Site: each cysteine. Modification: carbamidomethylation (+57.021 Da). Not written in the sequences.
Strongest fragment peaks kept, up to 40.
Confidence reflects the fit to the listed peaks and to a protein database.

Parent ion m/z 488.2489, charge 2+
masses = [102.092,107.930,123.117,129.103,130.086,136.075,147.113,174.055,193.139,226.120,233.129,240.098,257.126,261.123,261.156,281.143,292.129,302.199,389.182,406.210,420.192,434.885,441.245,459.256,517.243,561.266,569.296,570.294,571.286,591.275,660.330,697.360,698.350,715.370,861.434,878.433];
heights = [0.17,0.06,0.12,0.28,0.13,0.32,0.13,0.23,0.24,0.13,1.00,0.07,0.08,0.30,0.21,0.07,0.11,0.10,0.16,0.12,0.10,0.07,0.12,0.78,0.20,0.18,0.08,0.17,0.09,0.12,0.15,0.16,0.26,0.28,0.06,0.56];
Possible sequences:
  PYQQPTNK, secure
Modified residues: none; Elemental formula: C43H66N12O14; Theoretical neutral mass: 974.4821 Da; Precursor mass error: +1.1 ppm; Intensity explained: 74%; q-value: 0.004; Species: Ramazzottius varieornatus; Termini: one end was not made by the enzyme
Fragment matches: a2+ at 233.13 | y4+ at 459.26 | y7+ at 878.43 | imm Y at 136.08 | b2+ at 261.12 | y6+ at 715.37 | y1-H2O+ at 129.10 | y6-NH3+ at 698.35 | y2+ at 261.16 | b4+ at 517.24 | y5-NH3+ at 570.29 | b3+ at 389.18 | y6-H2O+ at 697.36 | y1-NH3+ at 130.09 | y1+ at 147.11 | int. QP at 226.12 | y4-H2O+ at 441.25 | int. YQ at 292.13 | y5-H2O+ at 569.30 | int. QQ at 257.13

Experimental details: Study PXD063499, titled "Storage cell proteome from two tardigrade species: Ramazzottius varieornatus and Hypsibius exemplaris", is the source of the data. Species in the dataset: Ramazzottius varieornatus and Hypsibius exemplaris. Sample details: material: storage cells; treatment: starved 48 h. Digested with trypsin. Precursors were fragmented using HCD; instrument: Orbitrap Exploris 480.